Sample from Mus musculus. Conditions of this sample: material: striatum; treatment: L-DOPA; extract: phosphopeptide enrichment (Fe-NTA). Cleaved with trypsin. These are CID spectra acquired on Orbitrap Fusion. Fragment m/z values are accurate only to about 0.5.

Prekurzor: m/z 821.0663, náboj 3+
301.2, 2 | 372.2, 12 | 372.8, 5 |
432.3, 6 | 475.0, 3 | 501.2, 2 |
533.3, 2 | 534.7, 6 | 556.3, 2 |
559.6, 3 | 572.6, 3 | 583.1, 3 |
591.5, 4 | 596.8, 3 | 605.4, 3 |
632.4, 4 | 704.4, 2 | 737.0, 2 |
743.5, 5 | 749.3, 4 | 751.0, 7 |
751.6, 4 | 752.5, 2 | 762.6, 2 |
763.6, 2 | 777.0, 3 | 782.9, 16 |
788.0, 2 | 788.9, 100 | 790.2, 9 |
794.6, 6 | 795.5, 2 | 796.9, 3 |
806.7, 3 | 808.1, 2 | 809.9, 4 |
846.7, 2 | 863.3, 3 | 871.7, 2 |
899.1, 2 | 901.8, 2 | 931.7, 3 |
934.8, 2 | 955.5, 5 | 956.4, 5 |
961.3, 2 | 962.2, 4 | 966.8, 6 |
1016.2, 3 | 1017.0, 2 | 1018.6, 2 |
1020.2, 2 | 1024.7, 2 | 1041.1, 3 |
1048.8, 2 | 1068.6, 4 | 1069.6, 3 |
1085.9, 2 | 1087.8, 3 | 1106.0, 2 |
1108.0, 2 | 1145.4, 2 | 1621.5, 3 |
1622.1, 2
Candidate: [TMT6plex]-SDS[Phospho]C[Carbamidomethyl]SDFTAILPDK[TMT6plex]PNR
Match probability: 0.65
Next best: [TMT6plex]-S[Phospho]DSC[Carbamidomethyl]SDFTAILPDK[TMT6plex]PNR 0.15; [TMT6plex]-SDSC[Carbamidomethyl]S[Phospho]DFTAILPDK[TMT6plex]PNR 0.15
From protein: Regulator of G-protein signaling 8 (Rgs8, Q8BXT1) | Species: Mus musculus | Precursor neutral mass: 2460.177 Da
Fragment matches, taking the likeliest candidate: 372.2: y4^2; 432.3: b2; 556.3: b8-H3PO4^2; 605.4: b8^2; 743.5: y4; 751.0: y11^2; 788.9: prec-H3PO4^3; 863.3: b6-H3PO4; 955.5: y6; 961.3: b6; 1068.6: y7; 1069.6: y7 M+1